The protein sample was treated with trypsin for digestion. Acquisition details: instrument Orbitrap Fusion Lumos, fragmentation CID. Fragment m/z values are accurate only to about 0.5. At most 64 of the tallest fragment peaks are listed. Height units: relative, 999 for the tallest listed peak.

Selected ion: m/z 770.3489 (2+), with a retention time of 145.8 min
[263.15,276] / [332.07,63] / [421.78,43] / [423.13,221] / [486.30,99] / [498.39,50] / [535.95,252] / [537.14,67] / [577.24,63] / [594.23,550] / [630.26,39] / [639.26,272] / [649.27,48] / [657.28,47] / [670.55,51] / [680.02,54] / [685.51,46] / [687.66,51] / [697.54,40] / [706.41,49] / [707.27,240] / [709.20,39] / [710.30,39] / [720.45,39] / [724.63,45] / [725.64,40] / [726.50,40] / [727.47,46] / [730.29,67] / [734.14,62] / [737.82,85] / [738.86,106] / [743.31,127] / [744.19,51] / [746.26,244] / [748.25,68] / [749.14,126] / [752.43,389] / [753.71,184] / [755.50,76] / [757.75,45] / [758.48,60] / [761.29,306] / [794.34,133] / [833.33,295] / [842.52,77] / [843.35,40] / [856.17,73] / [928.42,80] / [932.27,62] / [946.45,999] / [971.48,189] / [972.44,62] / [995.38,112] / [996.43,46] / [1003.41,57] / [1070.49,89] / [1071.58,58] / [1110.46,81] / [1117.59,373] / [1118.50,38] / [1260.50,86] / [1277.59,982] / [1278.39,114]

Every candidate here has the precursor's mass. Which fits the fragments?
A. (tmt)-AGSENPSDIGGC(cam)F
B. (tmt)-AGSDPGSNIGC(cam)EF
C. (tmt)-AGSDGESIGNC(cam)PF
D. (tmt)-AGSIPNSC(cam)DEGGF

Option C. Compare the matched b and y ions: 1 for A, 2 for B, 12 for C and 2 for D.

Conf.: 0.99
What each peak is: 263.15 y2, 423.13 y3, 594.23 y5, 707.27 y6, 794.34 y7, 746.26 b6, 833.33 b7, 946.45 b8, 1003.41 b9, 1117.59 b10, 1277.59 b11, 577.24 y5-NH3, 928.42 b8-H2O, 1260.50 b11-NH3, 761.29 parent-H2O^2, 1118.50 b10+i, 1278.39 b11+i